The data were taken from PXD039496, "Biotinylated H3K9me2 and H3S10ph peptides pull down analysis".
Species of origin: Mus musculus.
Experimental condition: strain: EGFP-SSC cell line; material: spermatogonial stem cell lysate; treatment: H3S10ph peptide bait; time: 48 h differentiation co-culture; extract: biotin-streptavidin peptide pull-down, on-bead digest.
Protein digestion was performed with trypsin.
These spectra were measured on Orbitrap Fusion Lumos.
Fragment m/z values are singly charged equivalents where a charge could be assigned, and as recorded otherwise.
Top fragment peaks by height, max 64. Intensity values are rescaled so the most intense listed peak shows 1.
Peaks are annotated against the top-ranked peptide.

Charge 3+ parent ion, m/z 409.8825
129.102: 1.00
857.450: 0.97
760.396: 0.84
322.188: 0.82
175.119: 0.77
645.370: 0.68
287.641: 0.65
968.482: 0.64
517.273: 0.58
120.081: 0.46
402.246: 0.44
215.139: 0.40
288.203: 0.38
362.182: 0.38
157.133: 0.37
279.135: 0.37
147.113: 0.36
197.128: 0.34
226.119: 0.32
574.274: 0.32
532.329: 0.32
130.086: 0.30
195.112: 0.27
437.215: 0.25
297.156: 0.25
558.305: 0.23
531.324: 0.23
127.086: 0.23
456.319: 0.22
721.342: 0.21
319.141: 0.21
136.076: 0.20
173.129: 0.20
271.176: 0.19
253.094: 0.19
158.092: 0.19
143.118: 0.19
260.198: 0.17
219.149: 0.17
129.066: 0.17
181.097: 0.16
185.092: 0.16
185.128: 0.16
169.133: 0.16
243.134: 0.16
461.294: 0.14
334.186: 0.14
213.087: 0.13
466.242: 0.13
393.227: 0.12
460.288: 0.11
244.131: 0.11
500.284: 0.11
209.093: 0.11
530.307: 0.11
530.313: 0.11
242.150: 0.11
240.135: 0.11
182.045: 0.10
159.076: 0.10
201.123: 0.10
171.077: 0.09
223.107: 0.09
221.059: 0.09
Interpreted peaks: 175.119 y1, 288.203 y2, 402.246 y3, 517.273 y4, 645.370 y5, 760.396 y6, 857.450 y7, 129.066 b2, 242.150 b3, 158.092 y1-NH3, 271.176 y2-NH3, 968.482 y8-H2O
Interpretation: GAIEPDKDNIR
ID confidence: very high
Could also be: none close
Chemical formula: C51H86N16O19 | Theoretical neutral mass: 1226.6255 Da | Matched intensity: 32% | Backbone bonds with an ion: 9 of 10 | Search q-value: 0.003 | Protein's organism: Mus musculus | Specificity: one end was not made by the enzyme | Order not fixed by the main ion series: G1-A2